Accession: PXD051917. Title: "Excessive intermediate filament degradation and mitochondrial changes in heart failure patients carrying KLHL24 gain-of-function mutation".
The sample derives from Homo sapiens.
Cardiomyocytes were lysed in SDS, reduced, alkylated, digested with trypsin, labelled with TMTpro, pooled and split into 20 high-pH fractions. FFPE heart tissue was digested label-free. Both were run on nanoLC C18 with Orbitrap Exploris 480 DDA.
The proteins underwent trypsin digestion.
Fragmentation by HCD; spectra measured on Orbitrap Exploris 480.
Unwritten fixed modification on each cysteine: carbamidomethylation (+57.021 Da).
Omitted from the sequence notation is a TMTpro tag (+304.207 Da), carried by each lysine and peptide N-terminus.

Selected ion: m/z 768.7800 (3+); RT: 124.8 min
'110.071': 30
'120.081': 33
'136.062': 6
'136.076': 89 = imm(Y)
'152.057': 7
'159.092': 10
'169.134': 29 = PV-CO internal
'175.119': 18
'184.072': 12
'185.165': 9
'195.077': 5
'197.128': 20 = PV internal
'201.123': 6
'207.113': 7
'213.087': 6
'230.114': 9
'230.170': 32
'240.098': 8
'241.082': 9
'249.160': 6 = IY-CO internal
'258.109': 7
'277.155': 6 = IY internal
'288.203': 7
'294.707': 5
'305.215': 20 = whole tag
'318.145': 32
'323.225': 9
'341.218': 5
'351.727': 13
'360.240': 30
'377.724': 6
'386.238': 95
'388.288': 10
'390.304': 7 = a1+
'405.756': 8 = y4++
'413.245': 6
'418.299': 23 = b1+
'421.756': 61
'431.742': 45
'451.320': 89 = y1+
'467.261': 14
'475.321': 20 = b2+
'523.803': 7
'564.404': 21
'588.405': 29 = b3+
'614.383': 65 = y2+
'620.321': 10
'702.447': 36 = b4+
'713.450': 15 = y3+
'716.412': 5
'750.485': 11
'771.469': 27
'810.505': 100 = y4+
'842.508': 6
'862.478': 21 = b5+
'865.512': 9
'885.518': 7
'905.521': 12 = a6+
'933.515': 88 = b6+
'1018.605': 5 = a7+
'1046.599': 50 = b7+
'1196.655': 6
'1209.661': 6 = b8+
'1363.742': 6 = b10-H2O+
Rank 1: LGLNCAIYATIPVYK
Reliability: very high, 99%
Molecular formula: C95[13C]14H176N20[15N]4O27S
Calculated monoisotopic mass: 2303.3209 Da
Explained intensity: 53%
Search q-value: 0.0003
Protein: Cleavage and polyadenylation specificity factor subunit 2 (CPSF2, Q9P2I0)
Position in protein: 78-92
Organism: Homo sapiens
Measured neutral mass: 2303.318 Da
Order taken from the database: A9-I11